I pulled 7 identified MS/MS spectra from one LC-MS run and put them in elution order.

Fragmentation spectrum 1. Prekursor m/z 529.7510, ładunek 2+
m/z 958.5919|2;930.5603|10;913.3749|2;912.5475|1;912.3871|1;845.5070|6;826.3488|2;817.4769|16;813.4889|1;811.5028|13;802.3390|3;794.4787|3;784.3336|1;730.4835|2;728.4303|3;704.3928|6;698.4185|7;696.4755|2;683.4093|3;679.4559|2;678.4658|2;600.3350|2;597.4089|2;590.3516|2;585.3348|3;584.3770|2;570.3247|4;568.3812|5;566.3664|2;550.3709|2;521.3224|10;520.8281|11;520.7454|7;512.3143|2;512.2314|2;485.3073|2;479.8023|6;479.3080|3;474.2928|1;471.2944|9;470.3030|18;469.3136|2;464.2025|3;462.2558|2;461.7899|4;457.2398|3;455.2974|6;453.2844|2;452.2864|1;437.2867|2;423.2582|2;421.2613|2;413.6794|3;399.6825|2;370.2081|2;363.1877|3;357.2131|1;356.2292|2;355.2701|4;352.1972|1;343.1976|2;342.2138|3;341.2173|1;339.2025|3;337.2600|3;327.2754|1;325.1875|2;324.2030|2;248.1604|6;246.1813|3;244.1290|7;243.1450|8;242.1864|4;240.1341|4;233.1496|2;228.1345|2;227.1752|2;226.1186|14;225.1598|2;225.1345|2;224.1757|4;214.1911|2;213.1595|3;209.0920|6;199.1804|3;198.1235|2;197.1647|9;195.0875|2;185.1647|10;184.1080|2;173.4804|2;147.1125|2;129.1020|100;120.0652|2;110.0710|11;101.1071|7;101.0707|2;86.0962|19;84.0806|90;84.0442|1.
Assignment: KQMEDGHTL (probable)
Modifications: none | Elemental formula: C43H71N13O16S | Error: +1.1 ppm | Bond coverage: 4 of 8 | Neutral mass: 1057.487 Da
Explained peaks: y2 +TL = 233.15, y3 +H = 370.21, y7 = 802.34, b7 = 826.35, b7²⁺ = 413.68, b8²⁺ +T = 464.20, y3-H2O = 352.20, y7-H2O = 784.33, y8-H2O = 912.39, y8-NH3 = 913.37, b2-NH3 = 240.13, a1 = 101.11, prec-H2O²⁺ = 520.75, Imm-E-H2O = 84.04, Imm-K-NH3 = 84.08, Imm-L/I = 86.10, Imm-Q = 101.07, Imm-H = 110.07
Another precursor seems to contribute: KLINKVDKT (2+, m/z 529.83): y1 = 120.07, b2 = 242.19, y2 = 248.16, b3 = 355.27, y3 = 363.19, y4 = 462.26, b4 = 469.31, y5 = 590.35, b5 = 597.41, b6 = 696.48, y6 = 704.39, b7 = 811.50, y7 = 817.48, y8 = 930.56

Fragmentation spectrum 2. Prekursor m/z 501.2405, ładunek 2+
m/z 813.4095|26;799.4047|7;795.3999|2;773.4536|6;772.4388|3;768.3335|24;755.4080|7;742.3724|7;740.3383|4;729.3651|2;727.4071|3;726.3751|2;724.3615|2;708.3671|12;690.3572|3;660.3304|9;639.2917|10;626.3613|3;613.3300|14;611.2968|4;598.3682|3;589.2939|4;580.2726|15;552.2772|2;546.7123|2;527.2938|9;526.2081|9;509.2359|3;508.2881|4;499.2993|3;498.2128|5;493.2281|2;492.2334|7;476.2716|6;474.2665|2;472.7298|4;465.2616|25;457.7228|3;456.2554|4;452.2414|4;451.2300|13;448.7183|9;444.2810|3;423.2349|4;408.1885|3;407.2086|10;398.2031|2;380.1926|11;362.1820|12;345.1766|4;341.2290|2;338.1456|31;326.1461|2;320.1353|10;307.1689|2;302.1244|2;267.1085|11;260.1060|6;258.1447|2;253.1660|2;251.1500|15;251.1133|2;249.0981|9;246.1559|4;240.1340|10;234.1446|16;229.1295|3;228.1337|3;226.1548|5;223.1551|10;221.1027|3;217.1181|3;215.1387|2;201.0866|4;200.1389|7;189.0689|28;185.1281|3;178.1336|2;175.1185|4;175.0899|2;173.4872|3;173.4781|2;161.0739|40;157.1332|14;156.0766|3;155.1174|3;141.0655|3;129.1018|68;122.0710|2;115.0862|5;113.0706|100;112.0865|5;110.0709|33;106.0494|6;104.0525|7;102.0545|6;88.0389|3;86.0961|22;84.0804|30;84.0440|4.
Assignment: GMAEHLEKS (secure)
Modifications: none | Elemental formula: C41H68N12O15S | Error: +1.7 ppm | Bond coverage: 8 of 8 | Neutral mass: 1000.466 Da
Explained peaks: y1 +S = 106.05, y2 +K = 234.14, y4 +LE = 476.27, y5 +H = 613.33, y5²⁺ = 307.17, y6 +E = 742.37, y7 +A = 813.41, y7²⁺ = 407.21, y8²⁺ +M = 472.73, b2 +GM = 189.07, b3 +A = 260.11, b5 +EH = 526.21, b6 +L = 639.29, b7 +E = 768.33, b8²⁺ +K = 448.72, y1-H2O = 88.04, y2-NH3 = 217.12, y3-H2O = 345.18, y6-H2O = 724.36, y7-H2O = 795.40, y7-H2O²⁺ = 398.20, a2 = 161.07, a5 = 498.21, a6 = 611.30, a7 = 740.34, prec-H2O²⁺ = 492.23, int. AEH-H2O = 320.14, int. AEH = 338.15, int. EHL-H2O = 362.18, int. EHL = 380.19, int. AEHL = 451.23, int. HLEK = 508.29, int. EHLE = 509.24, Imm-E-H2O = 84.04, Imm-K-NH3 = 84.08, Imm-L/I = 86.10, Imm-E = 102.05, Imm-M = 104.05, Imm-H = 110.07
Another precursor seems to contribute: ALRGEVERA (2+, m/z 500.78): b2 = 185.13, y2 = 246.16, b3 = 341.23, y4 = 474.27, b5 = 527.29, b6 = 626.36, y6 = 660.33, b7 = 755.41

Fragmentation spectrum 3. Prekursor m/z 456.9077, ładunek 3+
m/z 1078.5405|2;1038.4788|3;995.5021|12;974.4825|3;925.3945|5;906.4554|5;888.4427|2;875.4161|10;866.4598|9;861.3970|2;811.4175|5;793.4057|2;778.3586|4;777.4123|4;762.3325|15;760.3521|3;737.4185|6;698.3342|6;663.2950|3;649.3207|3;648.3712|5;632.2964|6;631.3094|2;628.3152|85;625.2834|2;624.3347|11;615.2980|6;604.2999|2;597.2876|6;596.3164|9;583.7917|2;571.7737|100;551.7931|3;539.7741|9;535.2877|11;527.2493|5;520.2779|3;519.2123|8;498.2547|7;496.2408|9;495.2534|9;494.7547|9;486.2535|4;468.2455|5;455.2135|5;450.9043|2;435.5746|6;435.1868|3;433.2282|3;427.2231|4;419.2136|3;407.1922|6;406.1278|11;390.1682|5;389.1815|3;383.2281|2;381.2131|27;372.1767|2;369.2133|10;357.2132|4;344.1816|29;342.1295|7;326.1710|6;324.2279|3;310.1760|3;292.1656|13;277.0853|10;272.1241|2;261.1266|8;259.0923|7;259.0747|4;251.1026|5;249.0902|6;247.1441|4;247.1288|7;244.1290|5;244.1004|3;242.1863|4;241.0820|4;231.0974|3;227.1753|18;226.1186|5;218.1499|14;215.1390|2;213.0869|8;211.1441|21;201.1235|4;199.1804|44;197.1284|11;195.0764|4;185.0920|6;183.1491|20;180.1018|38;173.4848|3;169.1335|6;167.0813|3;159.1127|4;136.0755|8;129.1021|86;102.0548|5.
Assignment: ILM[+15.9949]EEIKDYKA (secure)
Modifications: oxidation on M3 | Elemental formula: C61H101N13O20S | Error: +0.4 ppm | Bond coverage: 9 of 10 | Neutral mass: 1367.701 Da
Explained peaks: y2 +KA = 218.15, y3 +Y = 381.21, y4 +D = 496.24, y5 +K = 624.33, y6 +I = 737.42, y6²⁺ = 369.21, y7 +E = 866.46, y8 +E = 995.50, y8²⁺ = 498.25, y9²⁺ +M[+15.9949] = 571.77, y10²⁺ +L = 628.32, y10³⁺ = 419.21, b2 +IL = 227.18, b5 +M[+15.9949]EE = 632.30, b8²⁺ +IKD = 494.75, y2-NH3 = 201.12, y9-CH4SO = 1078.54, y9-CH4SO²⁺ = 539.77, y10-CH4SO²⁺ = 596.32, a2 = 199.18, a5 = 604.30, prec-CH4SO³⁺ = 435.57, prec-H2O³⁺ = 450.90, int. IKD = 357.21, int. EEI = 372.18, int. LM[+15.9949]E = 390.17, int. M[+15.9949]EE = 406.13, int. KDY = 407.19, int. EIKD = 486.25, int. LM[+15.9949]EE = 519.21, int. IKDY = 520.28, int. KDYK = 535.29, Imm-E = 102.05, Imm-Y = 136.08, b8²⁺ M+1 = 495.25

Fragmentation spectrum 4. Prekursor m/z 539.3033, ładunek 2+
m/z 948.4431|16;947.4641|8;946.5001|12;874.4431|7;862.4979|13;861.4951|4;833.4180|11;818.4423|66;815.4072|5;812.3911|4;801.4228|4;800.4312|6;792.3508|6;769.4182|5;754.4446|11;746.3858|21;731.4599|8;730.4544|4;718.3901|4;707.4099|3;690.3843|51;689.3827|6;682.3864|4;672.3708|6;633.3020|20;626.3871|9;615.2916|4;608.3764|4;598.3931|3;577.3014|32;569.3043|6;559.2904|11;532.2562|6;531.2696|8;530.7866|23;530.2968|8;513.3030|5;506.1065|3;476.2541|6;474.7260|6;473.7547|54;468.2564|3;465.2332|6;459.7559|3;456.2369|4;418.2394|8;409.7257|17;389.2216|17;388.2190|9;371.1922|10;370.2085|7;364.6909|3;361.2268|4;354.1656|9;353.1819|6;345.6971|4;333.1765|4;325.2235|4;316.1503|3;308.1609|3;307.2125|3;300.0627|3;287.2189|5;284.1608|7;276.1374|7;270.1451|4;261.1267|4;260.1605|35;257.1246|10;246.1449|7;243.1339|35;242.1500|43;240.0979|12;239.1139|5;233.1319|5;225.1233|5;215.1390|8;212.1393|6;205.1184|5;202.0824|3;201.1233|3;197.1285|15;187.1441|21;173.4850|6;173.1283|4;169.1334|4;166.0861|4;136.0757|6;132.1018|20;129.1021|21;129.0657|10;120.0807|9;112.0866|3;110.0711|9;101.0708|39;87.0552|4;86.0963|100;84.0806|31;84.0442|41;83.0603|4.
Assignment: KM[+15.9949]ISTLQQL (secure)
Modifications: oxidation on M2 | Elemental formula: C46H84N12O15S | Error: +1.9 ppm | Bond coverage: 7 of 8 | Neutral mass: 1076.592 Da
Explained peaks: y1 +L = 132.10, y2 +Q = 260.16, y3 +Q = 388.22, y6 +STL = 689.38, b2 +KM[+15.9949] = 276.14, b3 +I = 389.22, b4 +S = 476.25, b5 +T = 577.30, b6 +L = 690.38, b6²⁺ = 345.70, b7 +Q = 818.44, b7²⁺ = 409.73, b8 +Q = 946.50, b8²⁺ = 473.75, y2-H2O = 242.15, y2-NH3 = 243.13, y3-H2O = 370.21, y3-NH3 = 371.19, b2-CH4SO = 212.14, b3-CH4SO = 325.22, b5-CH4SO = 513.30, b5-H2O = 559.29, b6-CH4SO = 626.39, b6-H2O = 672.37, b7-CH4SO = 754.44, b7-H2O = 800.43, b7-NH3 = 801.42, a3 = 361.23, prec-H2O²⁺ = 530.30, prec-NH3²⁺ = 530.79, int. IS-CO = 173.13, int. TL-CO = 187.14, int. TL-H2O = 197.13, int. IS = 201.12, int. TL = 215.14, int. M[+15.9949]I-CO = 233.13, int. QQ = 257.12, int. M[+15.9949]I = 261.13, Imm-Q-NH3 = 84.04, Imm-K-NH3 = 84.08, Imm-L/I = 86.10, Imm-Q = 101.07
Another precursor seems to contribute: RM[+15.9949]VETLSNL (2+, m/z 539.78): y2 = 246.14, y3 = 333.18, b4 = 532.26, b5 = 633.30, b6 = 746.39, b7 = 833.42, b8 = 947.46

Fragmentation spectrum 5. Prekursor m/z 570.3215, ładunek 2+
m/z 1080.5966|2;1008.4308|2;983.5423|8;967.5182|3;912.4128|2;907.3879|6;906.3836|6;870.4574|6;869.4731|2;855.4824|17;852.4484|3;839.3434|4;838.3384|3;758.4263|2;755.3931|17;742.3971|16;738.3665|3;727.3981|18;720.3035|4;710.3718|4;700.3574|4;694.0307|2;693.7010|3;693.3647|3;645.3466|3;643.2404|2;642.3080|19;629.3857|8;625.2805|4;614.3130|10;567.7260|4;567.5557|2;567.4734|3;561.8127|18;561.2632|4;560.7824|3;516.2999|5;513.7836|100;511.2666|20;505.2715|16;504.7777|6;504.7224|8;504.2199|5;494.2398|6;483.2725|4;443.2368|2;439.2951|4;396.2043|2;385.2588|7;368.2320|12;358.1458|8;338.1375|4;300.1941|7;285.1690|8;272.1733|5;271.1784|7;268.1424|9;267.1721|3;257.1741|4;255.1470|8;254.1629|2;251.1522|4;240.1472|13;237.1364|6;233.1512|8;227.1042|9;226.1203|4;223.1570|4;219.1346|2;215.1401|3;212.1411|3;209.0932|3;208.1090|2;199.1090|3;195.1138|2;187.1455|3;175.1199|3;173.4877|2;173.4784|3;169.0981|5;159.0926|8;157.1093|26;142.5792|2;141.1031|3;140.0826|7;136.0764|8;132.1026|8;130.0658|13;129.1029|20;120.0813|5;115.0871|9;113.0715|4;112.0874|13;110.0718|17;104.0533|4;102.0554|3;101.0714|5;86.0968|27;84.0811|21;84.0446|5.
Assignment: RQPEMIPRI (secure)
Modifications: none | Elemental formula: C49H86N16O13S | Error: +0.3 ppm | Bond coverage: 8 of 8 | Neutral mass: 1138.628 Da
Explained peaks: y1 +I = 132.10, y3 +PR = 385.26, y5 +MI = 629.39, y6 +E = 758.43, y7 +P = 855.48, y8 +Q = 983.54, b2 +RQ = 285.17, b4 +PE = 511.27, b5 +M = 642.31, b6 +I = 755.39, b7 +P = 852.45, b8²⁺ +R = 504.78, y2-NH3 = 271.18, y3-NH3 = 368.23, y8-H2O²⁺ = 483.27, b2-NH3 = 268.14, b4-NH3 = 494.24, b5-NH3 = 625.28, b6-NH3 = 738.37, a2 = 257.17, a5 = 614.31, a6 = 727.40, prec-NH3²⁺ = 561.81, int. PEM = 358.15, Imm-E-H2O = 84.04, Imm-L/I = 86.10, Imm-Q = 101.07, Imm-E = 102.06, Imm-M = 104.05, Imm-R-NH3 = 112.09

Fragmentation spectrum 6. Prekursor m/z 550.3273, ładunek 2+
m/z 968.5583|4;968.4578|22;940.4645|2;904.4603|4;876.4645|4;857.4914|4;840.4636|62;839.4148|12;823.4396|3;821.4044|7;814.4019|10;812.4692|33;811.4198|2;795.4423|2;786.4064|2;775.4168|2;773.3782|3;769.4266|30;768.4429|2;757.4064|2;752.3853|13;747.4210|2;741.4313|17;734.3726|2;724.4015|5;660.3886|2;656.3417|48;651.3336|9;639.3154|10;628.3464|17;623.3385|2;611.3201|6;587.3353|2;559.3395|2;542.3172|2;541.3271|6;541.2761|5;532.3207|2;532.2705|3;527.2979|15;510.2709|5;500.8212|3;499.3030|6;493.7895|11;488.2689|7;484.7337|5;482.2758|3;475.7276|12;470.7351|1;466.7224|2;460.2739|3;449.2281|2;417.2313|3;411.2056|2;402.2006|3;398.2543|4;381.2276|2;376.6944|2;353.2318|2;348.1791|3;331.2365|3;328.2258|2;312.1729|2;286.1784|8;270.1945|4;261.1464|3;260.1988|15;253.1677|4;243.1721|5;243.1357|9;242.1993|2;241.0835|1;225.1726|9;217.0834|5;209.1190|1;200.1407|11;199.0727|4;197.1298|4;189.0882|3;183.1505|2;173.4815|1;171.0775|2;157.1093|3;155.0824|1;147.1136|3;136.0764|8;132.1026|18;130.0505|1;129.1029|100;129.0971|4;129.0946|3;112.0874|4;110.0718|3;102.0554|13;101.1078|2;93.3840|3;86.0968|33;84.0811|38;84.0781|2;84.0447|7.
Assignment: RLQEELAKL (secure)
Modifications: none | Elemental formula: C48H86N14O15 | Error: +0.3 ppm | Bond coverage: 7 of 8 | Neutral mass: 1098.640 Da
Explained peaks: y1 +L = 132.10, y2 +K = 260.20, y3 +A = 331.24, b2 +RL = 270.19, b3 +Q = 398.25, b4 +E = 527.30, b5 +E = 656.34, b6 +L = 769.43, b7 +A = 840.46, b8 +K = 968.56, y2-NH3 = 243.17, b2-NH3 = 253.17, b3-NH3 = 381.23, b4-NH3 = 510.27, b5-NH3 = 639.32, b7-NH3 = 823.44, a2 = 242.20, a4 = 499.30, a5 = 628.35, a6 = 741.43, a7 = 812.47, prec-H2O²⁺ = 541.33, Imm-E-H2O = 84.04, Imm-K-NH3 = 84.08, Imm-L/I = 86.10, Imm-K = 101.11, Imm-E = 102.06, Imm-R-NH3 = 112.09

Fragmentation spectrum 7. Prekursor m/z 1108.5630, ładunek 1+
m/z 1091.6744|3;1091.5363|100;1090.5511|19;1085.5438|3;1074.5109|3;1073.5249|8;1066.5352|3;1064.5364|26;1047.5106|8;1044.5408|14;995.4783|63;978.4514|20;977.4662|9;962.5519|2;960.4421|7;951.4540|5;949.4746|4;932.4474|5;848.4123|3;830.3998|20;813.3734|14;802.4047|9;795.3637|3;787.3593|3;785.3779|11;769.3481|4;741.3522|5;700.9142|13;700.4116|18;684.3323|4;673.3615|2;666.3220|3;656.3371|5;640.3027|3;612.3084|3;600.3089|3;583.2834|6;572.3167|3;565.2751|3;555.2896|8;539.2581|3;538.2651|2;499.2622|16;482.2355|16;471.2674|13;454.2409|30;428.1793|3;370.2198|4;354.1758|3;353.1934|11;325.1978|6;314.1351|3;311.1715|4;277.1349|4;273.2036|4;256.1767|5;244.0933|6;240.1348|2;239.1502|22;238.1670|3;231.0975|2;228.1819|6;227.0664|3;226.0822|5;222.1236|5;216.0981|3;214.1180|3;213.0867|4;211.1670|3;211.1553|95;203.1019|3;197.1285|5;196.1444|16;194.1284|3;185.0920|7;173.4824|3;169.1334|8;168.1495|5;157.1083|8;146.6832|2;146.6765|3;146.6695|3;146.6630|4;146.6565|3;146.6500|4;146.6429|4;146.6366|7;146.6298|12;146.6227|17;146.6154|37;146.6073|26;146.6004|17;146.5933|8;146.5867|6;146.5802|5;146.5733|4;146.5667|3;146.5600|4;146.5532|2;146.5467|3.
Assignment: RVNETTEFL (secure)
Modifications: none | Elemental formula: C48H77N13O17 | Error: -0.3 ppm | Bond coverage: 6 of 8 | Neutral mass: 1107.556 Da
Explained peaks: b2 +RV = 256.18, b3 +N = 370.22, b4 +E = 499.26, b5 +T = 600.31, b7 +TE = 830.40, b8 +F = 977.47, b4-NH3 = 482.24, b5-NH3 = 583.28, b6-NH3 = 684.33, b7-NH3 = 813.37, b8-NH3 = 960.44, a2 = 228.18, a4 = 471.27, a5 = 572.32, a7 = 802.40, a8 = 949.47, prec-H2O = 1090.55, prec-NH3 = 1091.54

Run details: Origin (species): Homo sapiens. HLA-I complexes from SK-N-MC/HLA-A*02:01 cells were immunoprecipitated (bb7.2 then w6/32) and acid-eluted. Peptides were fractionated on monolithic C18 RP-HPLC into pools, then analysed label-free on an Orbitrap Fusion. Experimental condition: run type: fraction series; strain: SK-N-MC expressing HLA-A*02:01; material: cells; health: Ewing sarcoma; treatment: interferon gamma; dose: 100 IU/mL; time: 24 h; extract: HLA class I peptides (bb7.2 immunoprecipitation); fraction: 10. Digestion: none; peptides measured without protease treatment. Run on Orbitrap Fusion, fragmented with HCD.